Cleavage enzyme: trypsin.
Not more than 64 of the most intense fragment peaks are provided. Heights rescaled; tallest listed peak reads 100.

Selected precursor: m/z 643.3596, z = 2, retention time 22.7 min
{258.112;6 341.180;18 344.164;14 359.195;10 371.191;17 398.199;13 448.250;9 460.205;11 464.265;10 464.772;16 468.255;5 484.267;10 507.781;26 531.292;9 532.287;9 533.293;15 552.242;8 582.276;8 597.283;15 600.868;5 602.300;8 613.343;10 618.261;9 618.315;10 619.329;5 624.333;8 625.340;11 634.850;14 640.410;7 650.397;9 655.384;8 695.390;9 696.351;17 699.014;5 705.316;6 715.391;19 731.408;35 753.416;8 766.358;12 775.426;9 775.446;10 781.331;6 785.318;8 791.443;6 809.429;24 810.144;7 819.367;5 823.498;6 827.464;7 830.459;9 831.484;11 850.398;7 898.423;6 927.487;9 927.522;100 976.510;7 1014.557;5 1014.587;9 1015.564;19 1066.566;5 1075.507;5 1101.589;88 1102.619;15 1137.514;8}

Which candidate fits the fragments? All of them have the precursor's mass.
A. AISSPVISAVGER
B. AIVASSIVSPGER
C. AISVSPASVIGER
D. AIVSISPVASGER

A
Matched fragment ions of the b and y series: 10 for A, 1 for B, 4 for C and 2 for D.

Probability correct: 0.99
Identified fragments:
927.522	y9
1101.589	y11
731.408	y7
507.781	y10^2
341.180	b4-18
371.191	internal SSPV
634.850	prec-17^2
464.265	y9^2
359.195	b4
618.315	y6
650.397	b7-18
531.292	y5
830.459	y8
1014.557	y10
Further peaks fit a co-eluting peptide: AGAEM[Oxidation]LVMAYGR [z=2] - y5 597.283, y6 696.351, y7 809.429, b8 819.367